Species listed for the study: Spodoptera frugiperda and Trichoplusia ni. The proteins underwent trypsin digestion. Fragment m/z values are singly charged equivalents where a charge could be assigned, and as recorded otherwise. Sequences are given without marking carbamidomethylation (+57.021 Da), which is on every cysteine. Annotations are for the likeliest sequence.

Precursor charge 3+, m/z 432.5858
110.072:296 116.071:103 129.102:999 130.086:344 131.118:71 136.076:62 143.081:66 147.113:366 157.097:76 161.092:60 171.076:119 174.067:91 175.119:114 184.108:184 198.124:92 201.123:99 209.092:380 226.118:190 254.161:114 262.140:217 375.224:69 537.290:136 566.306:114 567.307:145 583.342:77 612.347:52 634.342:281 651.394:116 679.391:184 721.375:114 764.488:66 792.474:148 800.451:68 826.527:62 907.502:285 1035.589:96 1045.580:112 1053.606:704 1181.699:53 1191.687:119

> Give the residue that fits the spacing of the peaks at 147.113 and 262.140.
Delta = 115.027; match: aspartate (D) (residue mass 115.027).

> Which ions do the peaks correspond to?
147.11: y1
262.14: y2
375.22: y3
800.45: y7
1053.61: y9
1181.70: y10
129.10: y1-H2O
130.09: y1-NH3
1035.59: y9-H2O
226.12: b2-NH3
566.31: internal PRPQS
679.39: internal PRPQSI

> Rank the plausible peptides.
NKPRPQSILDK - 99%